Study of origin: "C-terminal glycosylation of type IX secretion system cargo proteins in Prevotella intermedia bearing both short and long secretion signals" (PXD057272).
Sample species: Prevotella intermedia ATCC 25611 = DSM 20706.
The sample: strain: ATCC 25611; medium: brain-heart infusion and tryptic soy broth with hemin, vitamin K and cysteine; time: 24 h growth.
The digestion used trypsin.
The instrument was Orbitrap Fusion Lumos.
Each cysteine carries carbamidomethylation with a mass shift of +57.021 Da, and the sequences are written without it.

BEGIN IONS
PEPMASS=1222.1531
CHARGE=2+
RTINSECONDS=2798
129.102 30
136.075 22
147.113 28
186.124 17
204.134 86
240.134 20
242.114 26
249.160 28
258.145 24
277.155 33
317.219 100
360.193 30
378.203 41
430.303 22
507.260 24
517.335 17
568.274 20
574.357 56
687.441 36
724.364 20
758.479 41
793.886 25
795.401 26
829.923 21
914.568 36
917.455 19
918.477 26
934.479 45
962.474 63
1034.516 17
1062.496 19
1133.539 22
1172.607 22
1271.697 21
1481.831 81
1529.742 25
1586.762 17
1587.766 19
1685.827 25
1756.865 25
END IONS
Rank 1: LYTFVSNHPLGGQDGVALGSIIGK
Probability: 99%
Next best: n/a
Mods: none | Formula: C111H175N29O33 | Monoisotopic mass: 2442.2907 Da | Precursor mass error: +0.4 ppm | Matched intensity: 85% | Cleavages seen: 14 of 23 | Measured neutral mass: 2442.292 Da
Peaks accounted for: y1-H2O = 129.10, imm Y = 136.08, y1 = 147.11, y2-H2O = 186.12, y2 = 204.13, internal-LGS-H2O = 240.13, a2 = 249.16, internal-LGS = 258.15, b2 = 277.16, y3 = 317.22, b3-H2O = 360.19, b3 = 378.20, y4 = 430.30, b4-H2O = 507.26, y5 = 517.34, internal-PLGGQD = 568.27, y6 = 574.36, y7 = 687.44, y8 = 758.48, b15++ = 793.89, y10 = 914.57, a8 = 934.48, b8 = 962.47, b10 = 1172.61, y14 = 1271.70, y16 = 1481.83, b14 = 1529.74, b15 = 1586.76, b15 isotope = 1587.77, b16 = 1685.83, b17 = 1756.87